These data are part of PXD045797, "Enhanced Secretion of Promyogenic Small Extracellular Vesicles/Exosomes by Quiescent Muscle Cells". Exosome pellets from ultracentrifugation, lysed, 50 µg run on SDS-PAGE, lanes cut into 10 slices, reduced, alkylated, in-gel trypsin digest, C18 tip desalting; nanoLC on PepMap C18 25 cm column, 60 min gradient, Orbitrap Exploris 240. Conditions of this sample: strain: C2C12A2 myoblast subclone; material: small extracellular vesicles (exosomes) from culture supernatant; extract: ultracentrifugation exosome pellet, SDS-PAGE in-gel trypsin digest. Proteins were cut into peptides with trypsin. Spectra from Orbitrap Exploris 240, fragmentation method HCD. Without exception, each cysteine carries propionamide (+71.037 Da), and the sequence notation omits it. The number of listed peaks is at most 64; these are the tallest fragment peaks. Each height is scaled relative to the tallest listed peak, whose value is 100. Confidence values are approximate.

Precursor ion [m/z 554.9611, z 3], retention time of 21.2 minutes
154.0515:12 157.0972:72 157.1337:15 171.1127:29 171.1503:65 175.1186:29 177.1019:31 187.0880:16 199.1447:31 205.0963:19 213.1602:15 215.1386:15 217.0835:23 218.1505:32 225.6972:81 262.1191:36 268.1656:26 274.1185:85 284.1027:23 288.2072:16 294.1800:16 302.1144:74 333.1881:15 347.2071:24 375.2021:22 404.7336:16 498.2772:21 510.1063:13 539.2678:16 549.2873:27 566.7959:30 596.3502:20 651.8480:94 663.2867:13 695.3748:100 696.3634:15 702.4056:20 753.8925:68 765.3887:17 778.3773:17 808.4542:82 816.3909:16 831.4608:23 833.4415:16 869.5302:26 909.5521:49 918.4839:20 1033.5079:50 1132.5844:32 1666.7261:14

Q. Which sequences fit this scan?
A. GVGFGLVDSEKDAAVAK (99%)

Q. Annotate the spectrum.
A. b2 = 157.0972, y2 = 218.1505, internal GFG = 262.1191, internal GFGL = 375.2021, precursor-17^3 = 549.2873, y11^2 = 566.7959, y13^2 = 651.8480, y7 = 702.4056, y15^2 = 753.8925, y8 = 831.4608, y9 = 918.4839, y10 = 1033.5079, y11 = 1132.5844

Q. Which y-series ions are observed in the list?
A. y2, y7, y8, y9, y10, y11, y13 and y15.

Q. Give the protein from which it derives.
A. Calsequestrin-1 (Casq1, O09165), residues 103 to 119.

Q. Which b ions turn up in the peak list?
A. b2.

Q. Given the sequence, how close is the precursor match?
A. Against the calculated m/z of 554.9614, the error is -0.6 ppm.